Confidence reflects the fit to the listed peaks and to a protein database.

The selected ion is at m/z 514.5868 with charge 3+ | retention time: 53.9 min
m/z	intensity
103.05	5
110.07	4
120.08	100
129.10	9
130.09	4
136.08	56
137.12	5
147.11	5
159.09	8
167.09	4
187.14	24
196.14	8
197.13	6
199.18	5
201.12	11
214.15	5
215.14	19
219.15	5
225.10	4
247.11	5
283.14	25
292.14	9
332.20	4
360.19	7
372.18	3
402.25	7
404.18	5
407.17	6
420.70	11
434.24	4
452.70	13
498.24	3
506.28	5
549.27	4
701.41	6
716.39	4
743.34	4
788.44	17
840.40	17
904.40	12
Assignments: y(1) +K = 147.11 | y(4) +FGM(ox) = 498.24 | y(6)++ +H(cam)D = 404.18 | y(7) +P = 904.40 | y(7)++ = 452.70 | y(1)-H2O = 129.10 | y(1)-NH3 = 130.09 | y(4)-CH4SO = 434.24 | y(5)-CH4SO = 549.27 | y(6)-CH4SO = 743.34 | y(6)-CH4SO++ = 372.18 | y(7)-CH4SO = 840.40 | y(7)-CH4SO++ = 420.70 | a(2) = 283.14 | int TL-CO = 187.14 | int TL-H2O = 197.13 | int TL = 215.14 | int PH(cam) = 292.14 | int PH(cam)D = 407.17 | immonium H = 110.07 | immonium F = 120.08 | immonium Y = 136.08
Match: FYTLIPH(cam)DFGM(ox)K
Estimated probability: 25%
Could also be: FYTLIPHD(cam)FGM(ox)K [15%]
Same sequence; the site is what is uncertain.
Precursor neutral mass: 1540.739 Da

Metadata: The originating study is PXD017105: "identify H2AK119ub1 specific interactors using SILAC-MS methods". The sample is from Homo sapiens. Conditions of this sample: strain: HEK293T; material: nuclear extract pull-down; extract: mononucleosome pull-down, in-gel digest; bait: H2AK119ub1 mononucleosome and unmodified H2A mononucleosome mixed. Peptides were produced with trypsin as the protease. Fragmentation: HCD; instrument: Q Exactive.